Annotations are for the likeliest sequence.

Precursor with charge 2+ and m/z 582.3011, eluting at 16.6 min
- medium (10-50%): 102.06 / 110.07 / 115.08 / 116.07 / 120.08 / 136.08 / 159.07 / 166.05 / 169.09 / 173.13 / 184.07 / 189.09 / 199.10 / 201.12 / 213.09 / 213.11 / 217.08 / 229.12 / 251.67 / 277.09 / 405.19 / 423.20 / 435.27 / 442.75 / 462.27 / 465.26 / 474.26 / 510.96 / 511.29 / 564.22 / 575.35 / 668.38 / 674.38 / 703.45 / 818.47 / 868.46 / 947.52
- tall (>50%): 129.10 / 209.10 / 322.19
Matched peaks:
* 462.27 = y4
* 575.35 = y5 +L
* 703.45 = y6 +K
* 818.47 = y7 +D
* 947.52 = y8 +E
* 474.26 = y8++
* 217.08 = b2 +SE
* 465.26 = y8-H2O++
* 189.09 = a2
* 102.06 = E immonium
Interpretation: SEEDKLTVSR (0.99)
PTMs: none
Mass error: +4.0 ppm
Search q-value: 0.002
Protein: ATP synthase F(1) complex catalytic subunit beta, mitochondrial (Atp5f1b, P56480)
Position in protein: 447-456

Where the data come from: The sample under study is from Mus musculus. Sample conditions: material: brain; strain: C57BL/KS; genotype: Lepr db/+; health: lean control; time: age 15 weeks. No protease was added before measurement. Note that fragmentation was by HCD.